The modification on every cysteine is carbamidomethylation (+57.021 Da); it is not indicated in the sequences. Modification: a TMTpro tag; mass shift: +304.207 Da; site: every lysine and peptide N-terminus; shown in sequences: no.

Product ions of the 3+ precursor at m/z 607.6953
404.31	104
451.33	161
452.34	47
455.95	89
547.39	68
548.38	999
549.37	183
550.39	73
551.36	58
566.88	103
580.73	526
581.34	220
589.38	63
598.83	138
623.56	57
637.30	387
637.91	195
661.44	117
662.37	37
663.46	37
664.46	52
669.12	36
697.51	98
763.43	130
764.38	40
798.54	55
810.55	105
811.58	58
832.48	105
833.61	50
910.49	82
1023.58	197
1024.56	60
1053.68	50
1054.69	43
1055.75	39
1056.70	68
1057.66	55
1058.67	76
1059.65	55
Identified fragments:
451.33 → y(1) +K
548.38 → y(2) +P
661.44 → y(3) +L
798.54 → y(4) +H
1058.67 → y(6) +FL
763.43 → b(4)
910.49 → b(5) +F
455.95 → b(5)²⁺
1023.58 → b(6) +L
580.73 → b(7)²⁺ +H
637.30 → b(8)²⁺ +L
452.34 → y(1)+i
549.37 → y(2)+i
662.37 → y(3)+i
764.38 → b(4)+i
1024.56 → b(6)+i
1059.65 → y(6)+i
Assignment: CGIQFLHLPK (prob. 99%)
Precursor error: +0.7 ppm | Backbone bonds with an ion: 6 of 9 | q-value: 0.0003 | Taxon: Homo sapiens | Measured neutral mass: 1820.064 Da | Residues whose order the peaks leave open: C1-Q4

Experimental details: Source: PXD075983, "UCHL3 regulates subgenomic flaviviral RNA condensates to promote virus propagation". The sample originates from Homo sapiens. Sample conditions: strain: HEK293; material: streptavidin pulldown of cell lysate; extract: biotinylated proteins (BASU proximity labelling, streptavidin enrichment); mixed conditions: ZIKV sfRNA-BoxB or control RNA motif, Zika virus or mock infection. The peptides result from digestion with trypsin. For these measurements the instrument was Q Exactive HF and fragmentation was done by CID. Fragment m/z values are accurate only to about 0.5.